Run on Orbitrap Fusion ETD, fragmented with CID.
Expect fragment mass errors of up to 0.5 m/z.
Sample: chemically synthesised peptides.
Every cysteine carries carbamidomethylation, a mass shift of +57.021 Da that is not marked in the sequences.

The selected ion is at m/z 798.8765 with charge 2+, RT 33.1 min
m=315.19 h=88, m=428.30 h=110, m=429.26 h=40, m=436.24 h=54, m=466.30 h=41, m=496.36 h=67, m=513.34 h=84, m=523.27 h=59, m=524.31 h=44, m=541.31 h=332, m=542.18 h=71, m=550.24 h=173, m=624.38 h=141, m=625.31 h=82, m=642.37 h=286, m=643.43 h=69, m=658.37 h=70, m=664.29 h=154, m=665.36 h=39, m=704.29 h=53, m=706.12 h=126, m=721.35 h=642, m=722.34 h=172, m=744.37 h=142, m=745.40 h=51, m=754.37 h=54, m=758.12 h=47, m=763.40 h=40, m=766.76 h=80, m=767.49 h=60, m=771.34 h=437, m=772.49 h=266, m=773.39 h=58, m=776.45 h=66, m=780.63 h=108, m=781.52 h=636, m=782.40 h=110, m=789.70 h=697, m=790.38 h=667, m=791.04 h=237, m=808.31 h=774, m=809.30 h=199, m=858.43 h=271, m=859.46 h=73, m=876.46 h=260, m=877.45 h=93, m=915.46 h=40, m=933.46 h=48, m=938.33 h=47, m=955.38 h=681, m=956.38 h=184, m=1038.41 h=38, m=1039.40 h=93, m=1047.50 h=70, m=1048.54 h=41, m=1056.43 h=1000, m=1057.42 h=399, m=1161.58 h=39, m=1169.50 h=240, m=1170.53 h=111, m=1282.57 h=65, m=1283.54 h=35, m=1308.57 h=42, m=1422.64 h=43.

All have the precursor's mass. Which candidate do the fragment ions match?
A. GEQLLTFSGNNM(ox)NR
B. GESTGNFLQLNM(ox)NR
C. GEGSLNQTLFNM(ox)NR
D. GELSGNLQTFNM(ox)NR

A.

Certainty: 0.99
Fragment matches: {"y9": 1056.43, "y7": 808.31, "parent-H2O++": 789.70, "y8": 955.38, "y6": 721.35, "b7-H2O": 771.34, "y9 iso1": 1057.42, "b5": 541.31, "b6": 642.37, "b8-H2O": 858.43, "b7-H2O iso1": 772.49, "b8": 876.46, "y10": 1169.50, "y7 iso1": 809.30, "y8 iso1": 956.38, "y4": 550.24, "y6 iso1": 722.34, "y5": 664.29, "b6-H2O": 624.38, "y12++": 706.12, "y10 iso1": 1170.53, "b4": 428.30, "b8 iso1": 877.45, "y9-NH3": 1039.40, "b3": 315.19, "a5": 513.34, "b5 iso1": 542.18, "b10": 1047.50, "b6 iso1": 643.43, "y11": 1282.57, "b5-H2O": 523.27, "y3": 436.24, "y6-NH3": 704.29, "b9": 933.46, "y8-NH3": 938.33, "b13": 1422.64, "b12": 1308.57, "b10 iso1": 1048.54, "b4 iso1": 429.26, "b9-H2O": 915.46, "y5 iso1": 665.36, "b11": 1161.58, "y9-H2O": 1038.41, "y11 iso1": 1283.54}